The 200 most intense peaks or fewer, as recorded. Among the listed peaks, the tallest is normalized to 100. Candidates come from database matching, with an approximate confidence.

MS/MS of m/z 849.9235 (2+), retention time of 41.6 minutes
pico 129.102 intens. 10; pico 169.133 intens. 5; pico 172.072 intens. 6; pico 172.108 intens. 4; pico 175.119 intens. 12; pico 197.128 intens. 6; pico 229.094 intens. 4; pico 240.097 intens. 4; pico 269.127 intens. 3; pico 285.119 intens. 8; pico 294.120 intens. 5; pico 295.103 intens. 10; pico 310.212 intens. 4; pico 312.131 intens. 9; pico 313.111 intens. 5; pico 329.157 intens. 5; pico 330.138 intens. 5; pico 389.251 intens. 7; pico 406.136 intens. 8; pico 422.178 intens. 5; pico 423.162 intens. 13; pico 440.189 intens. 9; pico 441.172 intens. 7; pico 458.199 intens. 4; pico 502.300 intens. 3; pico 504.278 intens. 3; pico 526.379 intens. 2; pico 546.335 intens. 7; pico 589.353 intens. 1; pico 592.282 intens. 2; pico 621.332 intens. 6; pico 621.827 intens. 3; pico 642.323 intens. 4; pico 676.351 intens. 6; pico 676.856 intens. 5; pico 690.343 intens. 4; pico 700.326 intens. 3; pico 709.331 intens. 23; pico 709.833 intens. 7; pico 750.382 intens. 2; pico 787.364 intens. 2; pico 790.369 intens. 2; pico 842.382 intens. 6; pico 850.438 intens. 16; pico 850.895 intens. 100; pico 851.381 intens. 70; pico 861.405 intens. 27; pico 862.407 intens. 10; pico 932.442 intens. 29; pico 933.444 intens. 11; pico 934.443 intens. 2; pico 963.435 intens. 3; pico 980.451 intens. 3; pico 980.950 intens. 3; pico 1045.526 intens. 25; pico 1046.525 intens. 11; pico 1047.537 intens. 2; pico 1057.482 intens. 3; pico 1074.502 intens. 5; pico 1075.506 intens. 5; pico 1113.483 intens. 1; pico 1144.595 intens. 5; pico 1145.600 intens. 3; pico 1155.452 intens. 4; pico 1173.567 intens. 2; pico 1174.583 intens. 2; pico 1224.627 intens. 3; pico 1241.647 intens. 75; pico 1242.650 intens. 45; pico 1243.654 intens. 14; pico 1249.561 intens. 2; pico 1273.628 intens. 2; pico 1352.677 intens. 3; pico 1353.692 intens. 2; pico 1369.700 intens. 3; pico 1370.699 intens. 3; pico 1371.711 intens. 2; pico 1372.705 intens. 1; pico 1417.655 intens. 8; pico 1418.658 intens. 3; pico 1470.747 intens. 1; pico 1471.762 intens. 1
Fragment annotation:
y1: 175.119
y3: 389.251
y4: 504.278
y6: 690.343
y8: 861.405
y9: 932.442
y10: 1045.526
y11: 1144.595
y12: 1241.647
y12^2+: 621.332
y13: 1369.700
y14: 1470.747
b2: 172.072
b3: 229.094
b4: 330.138
b5: 458.199
y7-NH3: 787.364
y12-NH3: 1224.627
y13-NH3: 1352.677
y13-H2O^2+: 676.351
b4-H2O: 312.131
b4-NH3: 313.111
b5-H2O: 440.189
b5-NH3: 441.172
b8-NH3: 750.382
int(PV-CO): 169.133
int(PV): 197.128
int(PVL): 310.212
y13-H2O^2+ 13C: 676.856
y8 13C: 862.407
y9 13C: 933.444
y9 13C2: 934.443
y10 13C: 1046.525
y10 13C2: 1047.537
y11 13C: 1145.600
y12 13C: 1242.650
y12 13C2: 1243.654
y13-NH3 13C: 1353.692
y13 13C: 1370.699
y13 13C2: 1371.711
y13 13C3: 1372.705
y14 13C: 1471.762
Leading candidate: GNGTQPVLAGNGEDTIR [99%]
Modified residues: none
Theoretical neutral mass: 1697.8333 Da
Matched intensity: 51%
Backbone bonds with an ion: 12 of 16
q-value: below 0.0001
Protein: BTB/POZ domain-containing protein KCTD3 (Kctd3, Q8BFX3)
Protein's organism: Mus musculus

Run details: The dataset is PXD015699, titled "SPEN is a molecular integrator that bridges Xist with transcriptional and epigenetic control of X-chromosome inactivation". This sample is of Mus musculus origin. Recorded for this sample: material: nuclear extract; extract: GFP-trap immunoprecipitate. The protease here was trypsin. The instrument in this experiment was Q Exactive HF-X; ions were fragmented by HCD.